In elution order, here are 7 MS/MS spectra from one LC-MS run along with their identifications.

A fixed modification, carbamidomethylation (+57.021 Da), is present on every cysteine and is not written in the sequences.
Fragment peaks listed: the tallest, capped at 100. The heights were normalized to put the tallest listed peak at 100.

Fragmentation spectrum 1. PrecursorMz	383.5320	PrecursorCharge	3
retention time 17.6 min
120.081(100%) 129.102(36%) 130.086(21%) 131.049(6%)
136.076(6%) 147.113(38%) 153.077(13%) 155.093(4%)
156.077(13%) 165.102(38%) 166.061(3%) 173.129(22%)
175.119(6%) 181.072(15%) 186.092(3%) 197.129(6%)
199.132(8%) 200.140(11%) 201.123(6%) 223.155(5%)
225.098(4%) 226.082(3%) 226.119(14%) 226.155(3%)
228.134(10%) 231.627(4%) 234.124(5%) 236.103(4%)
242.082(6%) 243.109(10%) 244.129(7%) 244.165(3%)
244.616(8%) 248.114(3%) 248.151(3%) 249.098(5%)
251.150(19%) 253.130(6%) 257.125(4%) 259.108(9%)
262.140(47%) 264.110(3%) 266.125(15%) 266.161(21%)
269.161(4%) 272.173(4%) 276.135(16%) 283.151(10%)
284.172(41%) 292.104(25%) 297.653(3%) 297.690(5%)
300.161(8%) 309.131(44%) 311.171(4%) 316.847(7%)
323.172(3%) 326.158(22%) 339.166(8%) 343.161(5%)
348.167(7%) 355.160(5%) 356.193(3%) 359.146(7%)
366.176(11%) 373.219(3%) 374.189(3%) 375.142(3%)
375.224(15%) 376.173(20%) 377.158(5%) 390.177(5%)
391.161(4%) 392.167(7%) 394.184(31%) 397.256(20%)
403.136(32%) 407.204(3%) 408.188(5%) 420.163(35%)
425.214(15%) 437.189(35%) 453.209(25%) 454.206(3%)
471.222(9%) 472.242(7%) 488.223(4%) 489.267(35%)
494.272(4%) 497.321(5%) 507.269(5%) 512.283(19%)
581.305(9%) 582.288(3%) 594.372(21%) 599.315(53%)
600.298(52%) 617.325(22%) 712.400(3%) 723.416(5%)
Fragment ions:
147.113	y1
284.172	y2
397.256	y3
199.132	y3^2+
512.283	y4
599.315	y5
300.161	y5^2+
712.400	y6
181.072	b1
309.131	b2
437.189	b3
129.102	y1-H2O
130.086	y1-NH3
266.161	y2-H2O
494.272	y4-H2O
581.305	y5-H2O
582.288	y5-NH3
292.104	b2-NH3
420.163	b3-NH3
153.077	a1
366.176	int. DLH
453.209	int. SDLH
Sequence: (carb)-HQQLSDLHK 99%
PTMs: carbamylation on the N-terminus
Observed mass: 1147.574 Da
Order taken from the database: none

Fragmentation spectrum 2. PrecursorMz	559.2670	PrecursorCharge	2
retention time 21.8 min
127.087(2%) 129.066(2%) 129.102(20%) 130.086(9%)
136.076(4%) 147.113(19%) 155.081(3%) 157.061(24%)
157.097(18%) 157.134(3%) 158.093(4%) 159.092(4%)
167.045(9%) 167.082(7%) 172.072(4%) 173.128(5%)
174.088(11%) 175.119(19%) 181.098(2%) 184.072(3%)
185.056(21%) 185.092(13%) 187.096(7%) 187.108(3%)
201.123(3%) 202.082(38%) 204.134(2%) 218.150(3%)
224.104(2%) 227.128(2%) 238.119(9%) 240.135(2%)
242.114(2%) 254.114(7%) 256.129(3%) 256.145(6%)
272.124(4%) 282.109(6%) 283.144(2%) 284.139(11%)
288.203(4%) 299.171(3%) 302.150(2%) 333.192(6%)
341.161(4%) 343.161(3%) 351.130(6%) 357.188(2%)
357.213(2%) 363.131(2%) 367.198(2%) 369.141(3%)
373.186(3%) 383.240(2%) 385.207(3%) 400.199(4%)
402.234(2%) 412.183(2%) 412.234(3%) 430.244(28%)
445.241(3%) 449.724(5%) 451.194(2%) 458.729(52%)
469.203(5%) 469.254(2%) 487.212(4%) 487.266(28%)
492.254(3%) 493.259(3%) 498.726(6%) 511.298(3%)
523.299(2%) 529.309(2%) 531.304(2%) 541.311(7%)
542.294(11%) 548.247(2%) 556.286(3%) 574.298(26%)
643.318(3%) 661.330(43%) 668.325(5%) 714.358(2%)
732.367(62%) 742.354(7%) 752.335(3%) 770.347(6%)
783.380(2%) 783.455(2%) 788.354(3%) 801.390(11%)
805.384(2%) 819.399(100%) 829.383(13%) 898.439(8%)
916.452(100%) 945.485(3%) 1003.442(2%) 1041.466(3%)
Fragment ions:
147.113	y1
333.192	y2
430.244	y3
487.266	y4
574.298	y5
661.330	y6
732.367	y7
819.399	y8
916.452	y9
458.729	y9^2+
202.082	b2
129.102	y1-H2O
130.086	y1-NH3
412.234	y3-H2O
469.254	y4-H2O
556.286	y5-H2O
643.318	y6-H2O
714.358	y7-H2O
801.390	y8-H2O
898.439	y9-H2O
449.724	y9-H2O^2+
184.072	b2-H2O
185.056	b2-NH3
282.109	b3-NH3
369.141	b4-NH3
174.088	a2
127.087	int. GP-CO
155.081	int. GP
157.097	int. PS-CO
167.082	int. PS-H2O
185.092	int. PS
224.104	int. SGP-H2O
238.119	int. PSA-H2O
242.114	int. SGP
256.129	int. PSA
256.145	int. PW-CO
284.139	int. PW
341.161	int. GPW
343.161	int. PSAS
487.212	int. PSASSG
159.092	imm. W
Sequence: SNPSASSGPWK 99%
PTMs: none
Protein: Chromosome alignment-maintaining phosphoprotein 1 (CHAMP1, Q96JM3)
Residues: 325-335
Observed mass: 1116.519 Da
Order taken from the database: S1-N2

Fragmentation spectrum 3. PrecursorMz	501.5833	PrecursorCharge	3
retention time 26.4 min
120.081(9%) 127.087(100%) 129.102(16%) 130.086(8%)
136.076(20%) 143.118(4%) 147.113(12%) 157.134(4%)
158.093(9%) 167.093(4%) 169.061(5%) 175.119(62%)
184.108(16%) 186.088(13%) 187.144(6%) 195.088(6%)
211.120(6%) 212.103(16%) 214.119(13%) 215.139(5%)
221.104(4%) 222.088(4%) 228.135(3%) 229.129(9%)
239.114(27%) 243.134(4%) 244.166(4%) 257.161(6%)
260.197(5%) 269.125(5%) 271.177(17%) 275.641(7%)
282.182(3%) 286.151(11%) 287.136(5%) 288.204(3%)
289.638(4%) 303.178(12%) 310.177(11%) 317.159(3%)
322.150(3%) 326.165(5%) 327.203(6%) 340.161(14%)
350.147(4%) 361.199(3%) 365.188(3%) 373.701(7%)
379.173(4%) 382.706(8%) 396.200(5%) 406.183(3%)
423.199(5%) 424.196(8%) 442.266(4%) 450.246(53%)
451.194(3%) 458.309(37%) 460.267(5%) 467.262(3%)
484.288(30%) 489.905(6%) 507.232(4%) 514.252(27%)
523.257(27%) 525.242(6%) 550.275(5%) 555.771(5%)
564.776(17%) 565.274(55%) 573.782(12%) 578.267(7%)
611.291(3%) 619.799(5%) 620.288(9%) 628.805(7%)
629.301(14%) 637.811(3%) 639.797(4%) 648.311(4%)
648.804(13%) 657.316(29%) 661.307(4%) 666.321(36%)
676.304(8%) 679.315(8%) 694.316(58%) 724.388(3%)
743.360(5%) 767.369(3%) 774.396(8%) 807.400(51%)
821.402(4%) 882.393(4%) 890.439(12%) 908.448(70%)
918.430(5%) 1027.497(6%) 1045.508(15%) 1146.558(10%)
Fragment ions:
175.119	y1
303.178	y2
450.246	y3
565.274	y4
694.316	y5
807.400	y6
908.448	y7
1045.508	y8
523.257	y8^2+
1146.558	y9
573.782	y9^2+
637.811	y10^2+
666.321	y11^2+
229.129	b2
158.093	y1-NH3
286.151	y2-NH3
676.304	y5-H2O
890.439	y7-H2O
1027.497	y8-H2O
514.252	y8-H2O^2+
564.776	y9-H2O^2+
628.805	y10-H2O^2+
629.301	y10-NH3^2+
657.316	y11-H2O^2+
211.120	b2-H2O
212.103	b2-NH3
340.161	b3-NH3
578.267	b5-NH3
289.638	b5-NH3^2+
679.315	b6-NH3
186.088	int. GQ
187.144	int. TL-CO
215.139	int. TL
221.104	int. TH-H2O
239.114	int. TH
243.134	int. LE
269.125	int. GQT-H2O
287.136	int. GQT
424.196	int. GQTH
120.081	imm. F
Sequence: (carb)-KGQTHTLEDFQR 99%
PTMs: carbamylation on the N-terminus
Protein: 3-hydroxyacyl-CoA dehydrogenase type-2 (HSD17B10, Q99714)
Residues: 105-116
Observed mass: 1501.728 Da
Order taken from the database: none

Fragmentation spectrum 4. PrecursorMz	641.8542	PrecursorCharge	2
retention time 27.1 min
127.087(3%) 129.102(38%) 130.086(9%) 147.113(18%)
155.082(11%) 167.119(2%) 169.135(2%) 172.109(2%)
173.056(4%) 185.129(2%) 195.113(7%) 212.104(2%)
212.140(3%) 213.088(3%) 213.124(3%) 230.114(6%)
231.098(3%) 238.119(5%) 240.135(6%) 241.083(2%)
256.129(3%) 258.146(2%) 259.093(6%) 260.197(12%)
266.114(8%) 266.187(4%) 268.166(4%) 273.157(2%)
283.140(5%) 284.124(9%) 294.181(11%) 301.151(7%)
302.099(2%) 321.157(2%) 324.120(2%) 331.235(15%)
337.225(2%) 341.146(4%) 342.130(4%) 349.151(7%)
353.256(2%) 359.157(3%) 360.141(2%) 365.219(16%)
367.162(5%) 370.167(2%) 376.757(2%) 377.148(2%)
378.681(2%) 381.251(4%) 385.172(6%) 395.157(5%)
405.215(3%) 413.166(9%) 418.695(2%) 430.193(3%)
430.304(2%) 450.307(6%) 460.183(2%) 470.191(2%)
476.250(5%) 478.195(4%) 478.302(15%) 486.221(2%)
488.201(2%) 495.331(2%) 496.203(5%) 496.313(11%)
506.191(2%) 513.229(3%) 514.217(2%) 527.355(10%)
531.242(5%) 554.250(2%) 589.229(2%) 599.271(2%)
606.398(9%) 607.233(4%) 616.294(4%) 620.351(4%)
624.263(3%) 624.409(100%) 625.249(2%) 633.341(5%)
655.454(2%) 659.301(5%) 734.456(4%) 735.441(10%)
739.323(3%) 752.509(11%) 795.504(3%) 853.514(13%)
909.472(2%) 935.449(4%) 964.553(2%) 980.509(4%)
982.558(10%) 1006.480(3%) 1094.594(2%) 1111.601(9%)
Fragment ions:
147.113	y1
260.197	y2
331.235	y3
430.304	y4
527.355	y5
624.409	y6
853.514	y8
982.558	y9
1111.601	y10
172.109	b1
301.151	b2
430.193	b3
531.242	b4
659.301	b5
378.681	b6^2+
129.102	y1-H2O
130.086	y1-NH3
735.441	y7-NH3
964.553	y9-H2O
283.140	b2-H2O
284.124	b2-NH3
413.166	b3-NH3
513.229	b4-H2O
514.217	b4-NH3
739.323	b6-NH3
370.167	b6-NH3^2+
418.695	b7-NH3^2+
935.449	b8-NH3
1006.480	b9-NH3
273.157	a2
633.341	p-NH3^2+
167.119	int. PP-CO
185.129	int. AL
195.113	int. PP
212.104	int. TQ-H2O
213.088	int. ET-H2O
230.114	int. TQ
231.098	int. ET
241.083	int. EE-H2O
259.093	int. EE
268.166	int. PVA
294.181	int. PPV
341.146	int. ETQ-H2O
342.130	int. EET-H2O
359.157	int. ETQ
360.141	int. EET
365.219	int. PPVA
381.251	int. PVAL
478.302	int. PPVAL
488.201	int. EETQ
Sequence: (carb)-KEETQPPVALK 99%
PTMs: carbamylation on the N-terminus
Protein: SERPINE1 mRNA-binding protein 1 (SERBP1, Q8NC51)
Residues: 92-102
Observed mass: 1281.694 Da
Order taken from the database: none

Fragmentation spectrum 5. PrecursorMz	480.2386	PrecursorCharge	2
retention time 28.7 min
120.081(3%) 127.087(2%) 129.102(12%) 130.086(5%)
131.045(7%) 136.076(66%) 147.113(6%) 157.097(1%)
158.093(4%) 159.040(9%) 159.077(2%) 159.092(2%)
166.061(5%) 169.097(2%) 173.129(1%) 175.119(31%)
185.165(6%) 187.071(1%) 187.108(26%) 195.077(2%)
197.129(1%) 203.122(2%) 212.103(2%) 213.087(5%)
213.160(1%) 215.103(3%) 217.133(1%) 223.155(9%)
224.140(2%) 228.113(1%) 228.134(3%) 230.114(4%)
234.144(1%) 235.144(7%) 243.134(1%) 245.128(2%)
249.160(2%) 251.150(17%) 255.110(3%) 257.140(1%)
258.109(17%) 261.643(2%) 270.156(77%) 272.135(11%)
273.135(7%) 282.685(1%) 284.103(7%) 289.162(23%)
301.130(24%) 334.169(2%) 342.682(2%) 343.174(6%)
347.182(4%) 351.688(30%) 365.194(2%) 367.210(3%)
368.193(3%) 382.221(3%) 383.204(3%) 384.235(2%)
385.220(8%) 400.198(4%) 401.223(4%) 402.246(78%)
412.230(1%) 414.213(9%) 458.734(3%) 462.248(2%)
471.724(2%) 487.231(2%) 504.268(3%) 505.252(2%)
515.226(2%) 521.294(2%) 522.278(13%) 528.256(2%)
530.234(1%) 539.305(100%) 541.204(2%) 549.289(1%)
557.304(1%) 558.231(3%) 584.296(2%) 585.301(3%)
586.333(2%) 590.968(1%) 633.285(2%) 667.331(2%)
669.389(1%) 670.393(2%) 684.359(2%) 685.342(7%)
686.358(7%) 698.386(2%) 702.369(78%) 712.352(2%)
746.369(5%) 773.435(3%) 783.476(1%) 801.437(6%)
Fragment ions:
175.119	y1
289.162	y2
402.246	y3
539.305	y4
270.156	y4^2+
702.369	y5
351.688	y5^2+
801.437	y6
401.223	y6^2+
159.040	b1
258.109	b2
558.231	b4
158.093	y1-NH3
272.135	y2-NH3
384.235	y3-H2O
385.220	y3-NH3
521.294	y4-H2O
522.278	y4-NH3
261.643	y4-NH3^2+
685.342	y5-NH3
343.174	y5-NH3^2+
131.045	a1
230.114	a2
530.234	a4
471.724	p-NH3^2+
223.155	int. HL-CO
228.134	int. LN
251.150	int. HL
273.135	int. YH-CO
301.130	int. YH
365.194	int. HLN
400.198	int. VYH
414.213	int. YHL
528.256	int. YHLN
136.076	imm. Y
Sequence: (carb)-DVYHLNR 99%
PTMs: carbamylation on the N-terminus
Observed mass: 958.463 Da
Order taken from the database: none

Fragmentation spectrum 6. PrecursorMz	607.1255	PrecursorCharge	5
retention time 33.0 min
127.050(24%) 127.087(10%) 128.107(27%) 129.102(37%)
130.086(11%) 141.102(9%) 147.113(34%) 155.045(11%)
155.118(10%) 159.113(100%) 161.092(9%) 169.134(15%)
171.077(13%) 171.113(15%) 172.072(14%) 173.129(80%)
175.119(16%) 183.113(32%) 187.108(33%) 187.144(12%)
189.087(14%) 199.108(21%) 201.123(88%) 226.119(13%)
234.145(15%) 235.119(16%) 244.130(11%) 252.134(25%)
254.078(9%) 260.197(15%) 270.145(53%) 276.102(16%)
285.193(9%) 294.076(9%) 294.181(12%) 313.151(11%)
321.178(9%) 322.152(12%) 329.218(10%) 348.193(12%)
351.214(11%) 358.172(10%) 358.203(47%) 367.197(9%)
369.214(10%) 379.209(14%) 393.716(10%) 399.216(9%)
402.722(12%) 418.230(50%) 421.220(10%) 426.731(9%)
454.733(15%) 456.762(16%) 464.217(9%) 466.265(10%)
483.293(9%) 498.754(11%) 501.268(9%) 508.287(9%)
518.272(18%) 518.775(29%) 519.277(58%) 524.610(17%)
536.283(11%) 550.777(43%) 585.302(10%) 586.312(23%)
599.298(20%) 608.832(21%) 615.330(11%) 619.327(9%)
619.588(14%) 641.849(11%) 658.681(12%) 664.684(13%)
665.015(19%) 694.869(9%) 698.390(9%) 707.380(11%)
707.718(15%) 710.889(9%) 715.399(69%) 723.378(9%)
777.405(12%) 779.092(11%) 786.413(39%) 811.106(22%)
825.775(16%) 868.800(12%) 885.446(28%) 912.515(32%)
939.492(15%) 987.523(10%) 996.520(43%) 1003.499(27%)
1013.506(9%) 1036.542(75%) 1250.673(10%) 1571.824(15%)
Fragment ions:
147.113	y1
234.145	y2
321.178	y3
161.092	y3^2+
418.230	y4
519.277	y5
715.399	y7
358.203	y7^2+
426.731	y8^2+
939.492	y9
1036.542	y10
518.775	y10^2+
1250.673	y12
1571.824	y15
786.413	y15^2+
524.610	y15^3+
996.520	y19^2+
664.684	y19^3+
707.380	y20^3+
811.106	y23^3+
244.130	b2
129.102	y1-H2O
130.086	y1-NH3
501.268	y5-H2O
777.405	y15-H2O^2+
987.523	y19-H2O^2+
226.119	b2-H2O
313.151	b3-H2O
322.152	int. PHS
358.172	int. SVGN
421.220	int. PHSV
518.272	int. PHSVP
536.283	int. PSHTL
665.015	y19^3+ isotope
707.718	y20^3+ isotope
Sequence: (carb)-VTSVGNPTIKPHSVPSHTLPSHPVTPSSK 98%
PTMs: carbamylation on the N-terminus
Protein: Rho guanine nucleotide exchange factor 7 (ARHGEF7, Q14155)
Residues: 579-607
Observed mass: 3030.591 Da
Order taken from the database: V1-T2, S3-N6, P7-I9, P11-V14, P15-H17, T18-L19, P23-V24

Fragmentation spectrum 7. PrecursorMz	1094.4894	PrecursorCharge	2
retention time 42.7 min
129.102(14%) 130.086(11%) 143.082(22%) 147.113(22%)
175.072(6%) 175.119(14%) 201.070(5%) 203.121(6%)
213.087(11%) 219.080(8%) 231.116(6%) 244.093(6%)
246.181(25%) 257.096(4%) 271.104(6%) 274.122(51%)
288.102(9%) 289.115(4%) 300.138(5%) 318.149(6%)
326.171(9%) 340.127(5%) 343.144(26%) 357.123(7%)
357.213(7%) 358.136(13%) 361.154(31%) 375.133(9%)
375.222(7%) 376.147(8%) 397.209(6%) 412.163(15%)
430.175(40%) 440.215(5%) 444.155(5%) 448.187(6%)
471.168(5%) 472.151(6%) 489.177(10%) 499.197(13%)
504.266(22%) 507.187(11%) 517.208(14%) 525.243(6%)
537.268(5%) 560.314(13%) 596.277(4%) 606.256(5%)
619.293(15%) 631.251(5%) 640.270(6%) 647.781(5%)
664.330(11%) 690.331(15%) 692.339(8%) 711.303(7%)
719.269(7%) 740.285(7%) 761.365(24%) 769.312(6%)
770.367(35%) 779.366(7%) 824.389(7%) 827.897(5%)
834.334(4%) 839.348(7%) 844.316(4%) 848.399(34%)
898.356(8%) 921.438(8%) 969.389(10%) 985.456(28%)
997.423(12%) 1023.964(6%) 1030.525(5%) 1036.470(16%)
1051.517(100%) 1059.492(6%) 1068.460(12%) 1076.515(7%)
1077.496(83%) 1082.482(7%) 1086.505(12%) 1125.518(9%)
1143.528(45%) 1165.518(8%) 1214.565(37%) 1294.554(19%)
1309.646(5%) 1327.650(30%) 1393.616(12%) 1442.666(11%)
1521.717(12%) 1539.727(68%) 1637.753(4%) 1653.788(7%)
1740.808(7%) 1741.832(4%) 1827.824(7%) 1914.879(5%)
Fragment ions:
147.113	y1
246.181	y2
375.222	y3
504.266	y4
619.293	y5
690.331	y6
761.365	y7
848.399	y8
985.456	y9
1086.505	y10
1143.528	y11
1214.565	y12
1327.650	y13
664.330	y13^2+
1442.666	y14
1539.727	y15
770.367	y15^2+
1740.808	y17
1827.824	y18
1914.879	y19
143.082	b1
274.122	b2
361.154	b3
448.187	b4
129.102	y1-H2O
130.086	y1-NH3
357.213	y3-H2O
1125.518	y11-H2O
1309.646	y13-H2O
1521.717	y15-H2O
343.144	b3-H2O
430.175	b4-H2O
517.208	b5-H2O
631.251	b6-H2O
844.316	b8-NH3
175.072	int. SS
201.070	int. MS-H2O
213.087	int. PD
219.080	int. MS
271.104	int. SSN-H2O
289.115	int. SSN
326.171	int. PDL
376.147	int. SSSN
397.209	int. PDLA
440.215	int. NPDL
Sequence: (carb)-VMSSSNPDLAGTHSAADEEVK 90%
PTMs: carbamylation on the N-terminus
Protein: Dedicator of cytokinesis protein 8 (DOCK8, Q8NF50)
Residues: 900-920
Observed mass: 2186.964 Da
Order taken from the database: S5-N6

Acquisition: Species sampled: Homo sapiens. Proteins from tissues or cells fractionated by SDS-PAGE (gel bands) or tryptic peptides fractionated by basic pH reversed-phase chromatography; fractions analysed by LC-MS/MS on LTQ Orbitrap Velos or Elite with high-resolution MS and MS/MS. Conditions of this sample: clinical group: histologically normal; time: adult; material: CD4+ T cells; extract: basic reversed-phase peptide fractionation; method: basic reversed-phase fractionation, LTQ Orbitrap Elite; fraction: 22. Proteolysis: trypsin. MS/MS fragmentation: HCD.